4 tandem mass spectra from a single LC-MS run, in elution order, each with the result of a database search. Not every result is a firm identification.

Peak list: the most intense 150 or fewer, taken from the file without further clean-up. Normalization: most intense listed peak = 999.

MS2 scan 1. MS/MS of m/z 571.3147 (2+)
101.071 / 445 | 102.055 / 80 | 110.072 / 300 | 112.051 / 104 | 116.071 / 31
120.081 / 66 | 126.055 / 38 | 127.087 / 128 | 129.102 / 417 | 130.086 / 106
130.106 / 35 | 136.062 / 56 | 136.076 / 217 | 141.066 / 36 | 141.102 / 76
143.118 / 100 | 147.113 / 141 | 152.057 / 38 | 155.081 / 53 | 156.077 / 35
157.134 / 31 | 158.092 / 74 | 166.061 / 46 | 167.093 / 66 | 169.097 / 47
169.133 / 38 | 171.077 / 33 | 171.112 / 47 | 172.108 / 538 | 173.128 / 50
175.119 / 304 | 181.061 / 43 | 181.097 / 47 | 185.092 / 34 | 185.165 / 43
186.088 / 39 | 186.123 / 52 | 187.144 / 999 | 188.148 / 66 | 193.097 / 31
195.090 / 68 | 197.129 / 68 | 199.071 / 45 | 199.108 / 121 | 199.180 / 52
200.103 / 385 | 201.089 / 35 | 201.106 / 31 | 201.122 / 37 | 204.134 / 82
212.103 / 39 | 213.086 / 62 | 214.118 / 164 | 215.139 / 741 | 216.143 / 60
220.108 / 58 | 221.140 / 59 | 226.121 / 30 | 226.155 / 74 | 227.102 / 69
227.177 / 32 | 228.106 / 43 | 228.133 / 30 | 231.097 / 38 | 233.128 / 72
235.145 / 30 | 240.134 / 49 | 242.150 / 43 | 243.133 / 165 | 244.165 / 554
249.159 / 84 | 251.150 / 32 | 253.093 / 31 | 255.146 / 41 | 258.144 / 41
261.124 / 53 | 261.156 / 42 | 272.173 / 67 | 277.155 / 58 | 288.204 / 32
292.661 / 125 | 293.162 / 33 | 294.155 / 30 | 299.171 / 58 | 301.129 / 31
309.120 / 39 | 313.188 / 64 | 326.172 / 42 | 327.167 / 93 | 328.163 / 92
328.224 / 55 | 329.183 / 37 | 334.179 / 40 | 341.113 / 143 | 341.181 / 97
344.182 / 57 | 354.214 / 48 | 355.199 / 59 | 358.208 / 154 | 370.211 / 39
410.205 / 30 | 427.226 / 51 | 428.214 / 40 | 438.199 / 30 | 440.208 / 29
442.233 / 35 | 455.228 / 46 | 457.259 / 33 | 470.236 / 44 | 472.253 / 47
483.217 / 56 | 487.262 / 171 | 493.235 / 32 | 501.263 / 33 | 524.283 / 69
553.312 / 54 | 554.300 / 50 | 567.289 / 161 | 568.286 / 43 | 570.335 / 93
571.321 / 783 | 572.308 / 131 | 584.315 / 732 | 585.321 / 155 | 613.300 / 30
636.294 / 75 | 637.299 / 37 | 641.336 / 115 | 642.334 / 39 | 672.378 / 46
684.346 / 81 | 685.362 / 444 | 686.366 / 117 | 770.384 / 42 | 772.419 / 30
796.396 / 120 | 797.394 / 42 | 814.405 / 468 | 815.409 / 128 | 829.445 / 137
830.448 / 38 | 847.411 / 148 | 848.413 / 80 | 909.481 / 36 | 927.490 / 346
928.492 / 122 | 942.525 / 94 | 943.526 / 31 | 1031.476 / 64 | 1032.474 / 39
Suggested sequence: [+57.0215]-AALGSIAEQPK
Reliability: 65%
Assignments: 147.11 [y1]; 244.17 [y2]; 501.26 [y4]; 772.42 [y7]; 829.45 [y8]; 942.53 [y9]; 200.10 [b2]; 313.19 [b3]; 370.21 [b4]; 129.10 [y1-H2O]; 130.09 [y1-NH3]; 226.16 [y2-H2O]; 354.21 [y3-H2O]; 355.20 [y3-NH3]; 101.07 [a1]; 172.11 [a2]; 102.06 [Imm-E]; 130.11 [y1-H2O isotope]; 201.11 [b2 isotope]; 830.45 [y8 isotope]; 943.53 [y9 isotope]

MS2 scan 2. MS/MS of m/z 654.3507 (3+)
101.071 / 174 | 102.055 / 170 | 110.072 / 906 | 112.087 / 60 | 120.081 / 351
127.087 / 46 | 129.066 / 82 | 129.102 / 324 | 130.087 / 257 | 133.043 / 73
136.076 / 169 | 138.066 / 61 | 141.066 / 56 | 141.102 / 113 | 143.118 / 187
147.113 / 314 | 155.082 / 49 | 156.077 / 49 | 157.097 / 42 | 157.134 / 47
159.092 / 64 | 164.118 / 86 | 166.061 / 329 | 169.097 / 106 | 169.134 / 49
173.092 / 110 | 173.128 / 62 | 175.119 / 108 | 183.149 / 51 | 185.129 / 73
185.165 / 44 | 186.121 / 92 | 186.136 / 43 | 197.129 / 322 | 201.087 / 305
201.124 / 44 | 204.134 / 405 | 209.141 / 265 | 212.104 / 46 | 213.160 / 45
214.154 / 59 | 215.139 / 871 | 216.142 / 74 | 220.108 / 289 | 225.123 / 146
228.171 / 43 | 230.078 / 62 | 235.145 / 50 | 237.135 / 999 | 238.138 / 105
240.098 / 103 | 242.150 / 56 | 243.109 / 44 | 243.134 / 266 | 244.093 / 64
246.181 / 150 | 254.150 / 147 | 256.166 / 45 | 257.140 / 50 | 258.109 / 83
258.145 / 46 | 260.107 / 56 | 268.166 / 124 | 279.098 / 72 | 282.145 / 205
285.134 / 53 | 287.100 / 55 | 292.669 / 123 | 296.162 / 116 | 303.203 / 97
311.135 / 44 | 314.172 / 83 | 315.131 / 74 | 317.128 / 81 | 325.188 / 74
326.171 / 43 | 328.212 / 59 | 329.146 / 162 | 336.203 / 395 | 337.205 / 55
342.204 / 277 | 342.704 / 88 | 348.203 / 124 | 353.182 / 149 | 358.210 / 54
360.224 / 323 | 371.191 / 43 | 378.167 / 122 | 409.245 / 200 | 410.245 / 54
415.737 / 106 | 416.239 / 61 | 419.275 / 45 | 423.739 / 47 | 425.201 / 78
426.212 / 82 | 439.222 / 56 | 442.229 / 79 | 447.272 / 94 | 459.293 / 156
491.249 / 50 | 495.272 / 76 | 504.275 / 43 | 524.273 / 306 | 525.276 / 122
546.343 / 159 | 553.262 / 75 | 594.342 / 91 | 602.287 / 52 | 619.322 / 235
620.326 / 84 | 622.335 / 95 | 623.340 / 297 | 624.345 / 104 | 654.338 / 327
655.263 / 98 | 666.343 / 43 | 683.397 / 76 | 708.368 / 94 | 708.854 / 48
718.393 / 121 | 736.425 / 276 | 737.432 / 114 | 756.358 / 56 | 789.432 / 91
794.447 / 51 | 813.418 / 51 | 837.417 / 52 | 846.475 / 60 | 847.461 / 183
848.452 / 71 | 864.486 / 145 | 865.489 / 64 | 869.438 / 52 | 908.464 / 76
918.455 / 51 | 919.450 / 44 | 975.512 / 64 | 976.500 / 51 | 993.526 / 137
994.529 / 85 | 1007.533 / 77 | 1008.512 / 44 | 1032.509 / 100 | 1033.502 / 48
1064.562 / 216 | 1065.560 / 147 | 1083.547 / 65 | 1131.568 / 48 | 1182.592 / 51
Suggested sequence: no confident match

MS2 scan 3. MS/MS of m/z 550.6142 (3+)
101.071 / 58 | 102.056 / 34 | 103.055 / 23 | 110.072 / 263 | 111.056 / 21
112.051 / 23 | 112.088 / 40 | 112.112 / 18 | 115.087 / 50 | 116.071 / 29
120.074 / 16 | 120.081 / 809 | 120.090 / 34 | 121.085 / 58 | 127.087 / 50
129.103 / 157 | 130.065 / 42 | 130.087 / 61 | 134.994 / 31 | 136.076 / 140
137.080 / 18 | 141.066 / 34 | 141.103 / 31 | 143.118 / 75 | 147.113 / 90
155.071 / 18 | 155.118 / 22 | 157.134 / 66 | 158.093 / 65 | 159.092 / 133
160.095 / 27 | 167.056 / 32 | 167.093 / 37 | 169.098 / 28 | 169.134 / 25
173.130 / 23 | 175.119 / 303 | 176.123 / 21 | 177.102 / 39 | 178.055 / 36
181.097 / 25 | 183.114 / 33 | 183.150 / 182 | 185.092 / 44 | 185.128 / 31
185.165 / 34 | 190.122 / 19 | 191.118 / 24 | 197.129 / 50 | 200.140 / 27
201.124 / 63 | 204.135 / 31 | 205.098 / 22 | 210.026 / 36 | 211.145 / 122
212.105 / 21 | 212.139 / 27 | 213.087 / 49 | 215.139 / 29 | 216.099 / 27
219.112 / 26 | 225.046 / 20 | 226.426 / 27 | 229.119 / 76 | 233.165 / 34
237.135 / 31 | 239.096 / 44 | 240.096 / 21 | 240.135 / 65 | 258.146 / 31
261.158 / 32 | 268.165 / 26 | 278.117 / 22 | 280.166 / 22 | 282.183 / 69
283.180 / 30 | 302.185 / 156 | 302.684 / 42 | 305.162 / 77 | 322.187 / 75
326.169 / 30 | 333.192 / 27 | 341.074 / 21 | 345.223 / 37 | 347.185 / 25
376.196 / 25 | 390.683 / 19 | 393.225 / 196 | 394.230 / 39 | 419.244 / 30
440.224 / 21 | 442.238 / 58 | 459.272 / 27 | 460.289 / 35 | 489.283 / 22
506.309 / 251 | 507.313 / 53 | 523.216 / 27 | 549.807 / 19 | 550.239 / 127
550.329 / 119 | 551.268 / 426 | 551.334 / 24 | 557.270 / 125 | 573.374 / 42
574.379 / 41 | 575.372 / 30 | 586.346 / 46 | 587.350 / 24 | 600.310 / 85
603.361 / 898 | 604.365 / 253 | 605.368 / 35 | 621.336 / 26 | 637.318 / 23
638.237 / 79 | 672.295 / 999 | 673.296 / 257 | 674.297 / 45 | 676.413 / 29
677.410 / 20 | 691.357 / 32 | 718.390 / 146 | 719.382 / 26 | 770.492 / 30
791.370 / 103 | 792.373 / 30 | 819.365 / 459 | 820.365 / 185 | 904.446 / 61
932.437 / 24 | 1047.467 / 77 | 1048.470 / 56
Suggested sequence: [+57.0215]-RIDDDFLDPLAFR
Reliability: 65%
Assignments: 175.12 [y1]; 322.19 [y2]; 393.23 [y3]; 506.31 [y4]; 603.36 [y5]; 302.19 [y5++]; 718.39 [y6]; 442.24 [b3]; 557.27 [b4]; 672.30 [b5]; 819.37 [b6]; 1047.47 [b8]; 158.09 [y1-NH3]; 305.16 [y2-NH3]; 376.20 [y3-NH3]; 489.28 [y4-NH3]; 791.37 [a6]; 157.13 [internal LA-CO]; 183.15 [internal PL-CO]; 185.09 [internal DP-CO]; 185.13 [internal LA]; 191.12 [internal AF-CO]; 201.12 [internal ID-CO]; 211.15 [internal PL]; 213.09 [internal DP]; 219.11 [internal AF]; 229.12 [internal ID]; 233.17 [internal FL-CO]; 261.16 [internal FL]; 282.18 [internal PLA]; 326.17 [internal LDP]; 112.09 [Imm-R-NH3]; 120.08 [Imm-F]; 121.09 [Imm-F isotope]; 176.12 [y1 isotope]; 302.68 [y5++ isotope]; 394.23 [y3 isotope]; 507.31 [y4 isotope]; 604.37 [y5 isotope]; 605.37 [y5 2nd isotope]; 673.30 [b5 isotope]; 674.30 [b5 2nd isotope]; 792.37 [a6 isotope]; 820.37 [b6 isotope]; 1048.47 [b8 isotope]

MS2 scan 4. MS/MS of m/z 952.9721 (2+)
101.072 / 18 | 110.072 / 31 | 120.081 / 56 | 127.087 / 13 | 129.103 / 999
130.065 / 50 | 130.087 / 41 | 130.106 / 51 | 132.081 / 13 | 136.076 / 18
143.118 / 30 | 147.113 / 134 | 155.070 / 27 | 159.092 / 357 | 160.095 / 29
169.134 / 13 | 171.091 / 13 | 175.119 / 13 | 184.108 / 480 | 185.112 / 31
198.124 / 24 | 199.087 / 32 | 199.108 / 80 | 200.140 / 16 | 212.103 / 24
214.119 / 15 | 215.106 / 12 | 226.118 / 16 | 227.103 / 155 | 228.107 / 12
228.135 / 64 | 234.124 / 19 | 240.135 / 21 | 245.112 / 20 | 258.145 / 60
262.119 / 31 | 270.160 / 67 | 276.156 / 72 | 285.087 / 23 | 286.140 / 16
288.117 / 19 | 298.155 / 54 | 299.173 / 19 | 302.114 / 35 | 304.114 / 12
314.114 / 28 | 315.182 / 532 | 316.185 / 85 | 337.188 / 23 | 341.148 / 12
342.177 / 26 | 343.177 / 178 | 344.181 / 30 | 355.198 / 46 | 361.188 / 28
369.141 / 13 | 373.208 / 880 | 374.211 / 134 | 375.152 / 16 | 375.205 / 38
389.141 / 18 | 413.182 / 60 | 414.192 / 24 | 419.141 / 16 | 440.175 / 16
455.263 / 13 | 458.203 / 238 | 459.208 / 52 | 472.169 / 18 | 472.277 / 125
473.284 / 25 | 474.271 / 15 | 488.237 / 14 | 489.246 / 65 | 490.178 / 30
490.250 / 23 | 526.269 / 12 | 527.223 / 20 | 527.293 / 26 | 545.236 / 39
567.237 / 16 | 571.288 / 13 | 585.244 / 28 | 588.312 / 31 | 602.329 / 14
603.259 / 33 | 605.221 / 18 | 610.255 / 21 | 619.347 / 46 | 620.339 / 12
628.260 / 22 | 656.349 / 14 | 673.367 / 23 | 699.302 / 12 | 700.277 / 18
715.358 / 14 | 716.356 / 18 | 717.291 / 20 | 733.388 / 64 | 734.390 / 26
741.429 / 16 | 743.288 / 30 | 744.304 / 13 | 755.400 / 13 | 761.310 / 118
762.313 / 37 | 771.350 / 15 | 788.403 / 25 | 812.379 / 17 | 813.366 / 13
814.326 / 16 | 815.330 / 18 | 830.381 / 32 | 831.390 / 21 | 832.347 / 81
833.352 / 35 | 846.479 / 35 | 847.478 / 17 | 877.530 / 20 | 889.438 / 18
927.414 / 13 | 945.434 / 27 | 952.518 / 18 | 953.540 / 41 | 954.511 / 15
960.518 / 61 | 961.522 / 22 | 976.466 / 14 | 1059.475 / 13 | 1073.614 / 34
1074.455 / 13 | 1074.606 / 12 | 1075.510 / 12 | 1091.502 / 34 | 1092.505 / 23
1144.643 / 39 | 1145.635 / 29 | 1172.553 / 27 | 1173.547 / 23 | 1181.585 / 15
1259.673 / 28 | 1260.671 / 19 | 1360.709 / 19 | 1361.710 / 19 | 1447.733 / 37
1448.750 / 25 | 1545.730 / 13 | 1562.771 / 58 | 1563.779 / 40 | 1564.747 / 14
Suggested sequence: [+57.0215]-VWDSTDALNLNFVPEK
Reliability: 75%
Assignments: 147.11 [y1]; 276.16 [y2]; 373.21 [y3]; 472.28 [y4]; 619.35 [y5]; 733.39 [y6]; 846.48 [y7]; 960.52 [y8]; 1144.64 [y10]; 1259.67 [y11]; 1360.71 [y12]; 1447.73 [y13]; 1562.77 [y14]; 343.18 [b2]; 458.20 [b3]; 545.24 [b4]; 761.31 [b6]; 832.35 [b7]; 945.43 [b8]; 1059.48 [b9]; 1172.55 [b10]; 130.09 [y1-NH3]; 258.15 [y2-H2O]; 355.20 [y3-H2O]; 716.36 [y6-NH3]; 527.22 [b4-H2O]; 927.41 [b8-H2O]; 129.10 [a1]; 315.18 [a2]; 199.11 [internal PE-CO]; 200.14 [internal LN-CO]; 227.10 [internal PE]; 228.14 [internal LN]; 234.12 [internal NF-CO]; 262.12 [internal NF]; 288.12 [internal TDA]; 299.17 [internal ALN]; 302.11 [internal WD]; 304.11 [internal DST]; 342.18 [internal NLN]; 361.19 [internal NFV]; 375.15 [internal STDA]; 375.21 [internal LNF]; 419.14 [internal DSTD]; 455.26 [internal LNLN]; 474.27 [internal LNFV]; 489.25 [internal NLNF]; 120.08 [Imm-F]; 159.09 [Imm-W]; 130.11 [a1 isotope]; 160.10 [Imm-W isotope]; 228.11 [internal PE isotope]; 316.19 [a2 isotope]; 344.18 [b2 isotope]; 374.21 [y3 isotope]; 459.21 [b3 isotope]; 473.28 [y4 isotope]; 490.25 [internal NLNF isotope]; 734.39 [y6 isotope]; 762.31 [b6 isotope]; 833.35 [b7 isotope]; 847.48 [y7 isotope]; 961.52 [y8 isotope]; 1173.55 [b10 isotope]; 1260.67 [y11 isotope]; 1361.71 [y12 isotope]; 1563.78 [y14 isotope]

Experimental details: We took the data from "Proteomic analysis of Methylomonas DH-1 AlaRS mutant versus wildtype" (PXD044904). The sample analysed here came from Methylomonas sp. Cell lysate proteins (100 µg) in TEAB reduced with DTT, alkylated with IAA, trypsin-digested, desalted on Oasis HLB; nanoLC on PepMap C18 50 cm, 130 min gradient; Q Exactive Plus positive mode, data-dependent top 12. Sample conditions: strain: DH-1; material: cells; medium: nitrate mineral salts medium with 20% methane. Proteins were digested with trypsin. Instrument used: Q Exactive Plus. Fragmentation used: HCD.